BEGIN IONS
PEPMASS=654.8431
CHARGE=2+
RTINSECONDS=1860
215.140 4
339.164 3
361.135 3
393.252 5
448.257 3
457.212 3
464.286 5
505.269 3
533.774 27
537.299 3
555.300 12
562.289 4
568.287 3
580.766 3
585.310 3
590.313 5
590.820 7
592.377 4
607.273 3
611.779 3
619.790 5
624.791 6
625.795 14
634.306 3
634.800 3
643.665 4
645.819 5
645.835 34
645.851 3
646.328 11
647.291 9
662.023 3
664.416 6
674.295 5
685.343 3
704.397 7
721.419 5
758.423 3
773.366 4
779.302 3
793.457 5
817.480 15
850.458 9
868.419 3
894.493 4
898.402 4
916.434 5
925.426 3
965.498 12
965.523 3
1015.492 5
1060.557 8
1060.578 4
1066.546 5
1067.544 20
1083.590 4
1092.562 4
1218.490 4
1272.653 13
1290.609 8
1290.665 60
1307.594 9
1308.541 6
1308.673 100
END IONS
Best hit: ELTDEEKAVFK
Certainty: secure
Mods: none; Calculated monoisotopic mass: 1307.6609 Da; Bonds covered: 9 of 10; Residues the ladder does not order: F10-K11
Marked peaks:
* 215.140 = a(2)
* 393.252 = y(3)
* 464.286 = y(4)
* 533.774 = y(9) 2+
* 590.313 = y(10) 2+
* 592.377 = y(5)
* 645.835 = parent-H2O 2+
* 646.328 = parent-NH3 2+
* 704.397 = y(6)-NH3
* 721.419 = y(6)
* 850.458 = y(7)
* 898.402 = b(8)-H2O
* 916.434 = b(8)
* 965.498 = y(8)
* 1015.492 = b(9)
* 1066.546 = y(9)
* 1308.673 = parent

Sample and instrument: The sample was obtained from Chryseobacterium nematophagum. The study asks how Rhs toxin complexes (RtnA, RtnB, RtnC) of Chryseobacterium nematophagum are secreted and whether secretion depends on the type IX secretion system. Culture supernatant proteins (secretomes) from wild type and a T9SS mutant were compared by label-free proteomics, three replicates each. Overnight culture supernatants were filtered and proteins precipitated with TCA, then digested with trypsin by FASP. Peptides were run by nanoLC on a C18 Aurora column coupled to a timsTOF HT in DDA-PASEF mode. The sample: material: culture supernatant (secreted proteins); genotype: wild type; time: overnight culture; extract: TCA precipitation. The enzyme used for digestion was trypsin. Instrument for these spectra: timsTOF HT.